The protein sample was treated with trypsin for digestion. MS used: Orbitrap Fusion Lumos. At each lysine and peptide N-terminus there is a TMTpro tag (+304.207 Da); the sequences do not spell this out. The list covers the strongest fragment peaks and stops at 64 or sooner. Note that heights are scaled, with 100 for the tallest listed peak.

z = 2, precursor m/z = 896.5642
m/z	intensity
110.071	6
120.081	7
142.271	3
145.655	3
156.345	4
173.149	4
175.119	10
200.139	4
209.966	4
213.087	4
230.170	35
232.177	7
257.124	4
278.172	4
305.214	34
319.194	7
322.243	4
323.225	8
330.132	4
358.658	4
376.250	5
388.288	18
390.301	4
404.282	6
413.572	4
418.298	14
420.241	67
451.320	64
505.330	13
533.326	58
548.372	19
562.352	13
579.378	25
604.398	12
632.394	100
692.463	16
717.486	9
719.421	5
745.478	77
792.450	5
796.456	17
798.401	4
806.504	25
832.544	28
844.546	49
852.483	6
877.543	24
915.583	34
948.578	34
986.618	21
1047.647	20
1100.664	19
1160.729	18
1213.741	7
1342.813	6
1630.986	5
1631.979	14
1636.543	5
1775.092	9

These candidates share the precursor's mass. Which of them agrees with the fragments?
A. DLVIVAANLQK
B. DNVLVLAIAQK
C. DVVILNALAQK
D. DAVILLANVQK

Answer A: DLVIVAANLQK. Match counts for b and y ions: 17 for A, 4 for B, 6 for C and 4 for D.

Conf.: 99%
Peak labels: y1+ 451.320, y2+ 579.378, y3+ 692.463, y4+ 806.504, y5+ 877.543, y6+ 948.578, y7+ 1047.647, y8+ 1160.729, b1+ 420.241, b2+ 533.326, b3+ 632.394, b4+ 745.478, b5+ 844.546, b6+ 915.583, b7+ 986.618, b8+ 1100.664, b9+ 1213.741, y2-NH3+ 562.352, a2+ 505.330, a3+ 604.398, a4+ 717.486, AAN internal 257.124, whole tag 305.214